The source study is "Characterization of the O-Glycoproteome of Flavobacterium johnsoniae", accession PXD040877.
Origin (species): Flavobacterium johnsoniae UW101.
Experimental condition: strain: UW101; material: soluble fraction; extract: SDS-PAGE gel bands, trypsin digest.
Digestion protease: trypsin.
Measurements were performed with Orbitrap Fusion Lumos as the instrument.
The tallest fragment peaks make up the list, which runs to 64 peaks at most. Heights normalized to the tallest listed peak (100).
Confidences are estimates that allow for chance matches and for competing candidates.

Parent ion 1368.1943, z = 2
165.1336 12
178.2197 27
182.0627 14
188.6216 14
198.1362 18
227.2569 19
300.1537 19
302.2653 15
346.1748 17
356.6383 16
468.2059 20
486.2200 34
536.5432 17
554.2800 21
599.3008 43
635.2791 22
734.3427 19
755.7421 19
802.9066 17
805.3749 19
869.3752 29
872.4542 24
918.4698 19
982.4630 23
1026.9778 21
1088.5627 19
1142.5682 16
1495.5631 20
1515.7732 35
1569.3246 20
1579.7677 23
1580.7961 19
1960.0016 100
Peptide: GIEADLIPFTVAENIGIIAYSPM[Oxidation]ER (highly likely)
Theoretical neutral mass: 2734.3888 Da | Precursor error: -5.4 ppm | Protein match: Aldo/keto reductase (Fjoh_4616, A5FAZ9) | Residues: 201-225 | Taxon: Flavobacterium johnsoniae
Labelled peaks: {"y5": 635.2791, "y7": 869.3752, "y8": 982.4630, "y14": 1579.7677, "b3": 300.1537, "b5": 486.2200, "b6": 599.3008, "y6-CH4SO": 734.3427, "y7-CH4SO": 805.3749, "y8-CH4SO": 918.4698, "y10-CH4SO": 1088.5627, "y14-CH4SO": 1515.7732, "y18-CH4SO": 1960.0016, "b5-H2O": 468.2059, "int. PFT": 346.1748}